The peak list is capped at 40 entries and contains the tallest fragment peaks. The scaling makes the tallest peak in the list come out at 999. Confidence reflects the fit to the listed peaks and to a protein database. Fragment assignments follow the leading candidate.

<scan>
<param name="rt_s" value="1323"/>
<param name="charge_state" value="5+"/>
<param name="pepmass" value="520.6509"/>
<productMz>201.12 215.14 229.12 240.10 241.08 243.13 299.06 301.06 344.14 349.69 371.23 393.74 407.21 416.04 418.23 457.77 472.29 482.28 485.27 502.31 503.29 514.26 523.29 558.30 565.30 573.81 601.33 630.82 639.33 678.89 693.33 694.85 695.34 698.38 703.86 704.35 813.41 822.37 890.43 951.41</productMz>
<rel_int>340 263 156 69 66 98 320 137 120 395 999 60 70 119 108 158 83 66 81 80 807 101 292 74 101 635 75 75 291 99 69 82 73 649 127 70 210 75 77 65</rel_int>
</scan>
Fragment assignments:
- y6++, 393.74
- y7++, 457.77
- y8++, 523.29
- y9++, 573.81
- y10++, 639.33
- y11++, 703.86
- b2, 243.13
- y9-NH3++, 565.30
- y10-NH3++, 630.82
- y11-H2O++, 694.85
- y11-NH3++, 695.34
- a2, 215.14
- y11++ 13C, 704.35
Possible sequences:
1) IETKGQYDEEEMTMQQAKRRQ 0.90
PTMs: none | Chemical formula: C106H175N33O39S2 | Calculated mass: 2598.2166 Da | Error: +0.6 ppm | Matched intensity: 30% | Bonds covered: 7 of 20 | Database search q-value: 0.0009 | Source protein: Desmoglein-3 (DSG3, P32926) | Location: 27-47

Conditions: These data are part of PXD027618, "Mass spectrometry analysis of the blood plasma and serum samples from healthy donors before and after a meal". Sample source (organism): Homo sapiens. Serum mixed with guanidine hydrochloride; peptides separated from proteins by 10 kDa ultrafiltration; desalted on C18 SPE; nano-LC-MS/MS on Q Exactive HF, label-free. Experimental condition: material: blood serum; clinical group: healthy; extract: endogenous peptides (below 10 kDa ultrafiltrate, C18 desalted). The workflow contained no protease digestion step. Data were collected on Q Exactive HF.